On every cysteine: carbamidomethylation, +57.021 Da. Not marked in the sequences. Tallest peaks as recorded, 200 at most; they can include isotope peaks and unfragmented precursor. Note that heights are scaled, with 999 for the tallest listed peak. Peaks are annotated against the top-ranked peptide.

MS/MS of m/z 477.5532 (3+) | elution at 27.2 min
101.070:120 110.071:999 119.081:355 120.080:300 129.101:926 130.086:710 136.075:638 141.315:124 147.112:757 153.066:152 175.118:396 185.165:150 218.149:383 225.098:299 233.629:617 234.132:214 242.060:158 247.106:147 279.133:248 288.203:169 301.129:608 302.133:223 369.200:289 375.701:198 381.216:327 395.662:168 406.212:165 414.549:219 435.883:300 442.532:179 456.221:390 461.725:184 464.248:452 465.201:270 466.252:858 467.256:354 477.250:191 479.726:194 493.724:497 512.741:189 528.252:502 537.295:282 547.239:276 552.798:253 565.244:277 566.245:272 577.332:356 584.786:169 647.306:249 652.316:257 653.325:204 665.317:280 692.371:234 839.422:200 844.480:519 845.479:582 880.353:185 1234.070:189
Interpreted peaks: 147.112 -> y1, 218.149 -> y2, 381.216 -> y3, 528.252 -> y4, 584.786 -> y9^2+, 395.662 -> b6^2+, 129.101 -> y1-H2O, 130.086 -> y1-NH3, 464.248 -> y4-CH4SO, 577.332 -> y5-CH4SO, 839.422 -> y7-CH4SO, 552.798 -> y9-CH4SO^2+, 456.221 -> precursor-CH4SO^3+, 110.071 -> imm(H), 120.080 -> imm(F), 136.075 -> imm(Y)
Top candidate: M[+15.9949]DHKFDLM[+15.9949]YAK
Confidence: high
Elemental formula: C63H95N15O19S2
Precursor mass error: +0.5 ppm
From protein: Tubulin alpha chain (P10873)
Residues the ladder does not order: M1-D2, H3-D6

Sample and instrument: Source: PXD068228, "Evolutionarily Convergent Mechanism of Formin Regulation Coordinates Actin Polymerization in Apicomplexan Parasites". Origin (species): Toxoplasma gondii ME49. Recorded for this sample: strain: ME49; extract: in-gel tryptic digest. Proteolysis was carried out with trypsin. Measured on Orbitrap Eclipse.